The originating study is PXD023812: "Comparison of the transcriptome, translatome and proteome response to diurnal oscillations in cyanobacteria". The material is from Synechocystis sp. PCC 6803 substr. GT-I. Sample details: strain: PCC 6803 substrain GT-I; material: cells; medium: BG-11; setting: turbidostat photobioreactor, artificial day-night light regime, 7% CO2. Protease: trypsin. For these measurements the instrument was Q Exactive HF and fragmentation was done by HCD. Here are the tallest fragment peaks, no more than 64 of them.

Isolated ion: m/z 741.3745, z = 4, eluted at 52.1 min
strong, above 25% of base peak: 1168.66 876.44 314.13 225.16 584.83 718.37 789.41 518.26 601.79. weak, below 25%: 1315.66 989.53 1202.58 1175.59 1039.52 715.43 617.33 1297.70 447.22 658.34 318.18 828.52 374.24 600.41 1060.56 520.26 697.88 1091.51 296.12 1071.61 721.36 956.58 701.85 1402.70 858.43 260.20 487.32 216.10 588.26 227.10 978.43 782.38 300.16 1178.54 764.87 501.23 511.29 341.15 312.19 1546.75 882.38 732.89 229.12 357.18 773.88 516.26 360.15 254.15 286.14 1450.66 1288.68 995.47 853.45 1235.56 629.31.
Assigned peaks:
876.44  y9
225.16  b2
718.37  y7
789.41  y8
518.26  y5
601.79  b11^2
1315.66  b12
989.53  y10
1202.58  b11
1175.59  y12
1039.52  b10
617.33  y6
447.22  y4
658.34  b12^2
318.18  y3
1060.56  y11
520.26  b10^2
721.36  b14-H2O^2
701.85  b13^2
1402.70  b13
858.43  y9-H2O
216.10  internal-SQ
300.16  internal-LDA
764.87  b15-H2O^2
501.23  y5-NH3
511.29  b5
312.19  b3
1546.75  b15
229.12  internal-LD
357.18  internal-QLD
773.88  b15^2
360.15  internal-SGSQ
1288.68  y13
853.45  b8
ID: [Delta:H(2)C(2)]-VVSQADARGEYLSGSQLDALSATVAEGNK (possible, 55%)
Precursor neutral mass: 2961.469 Da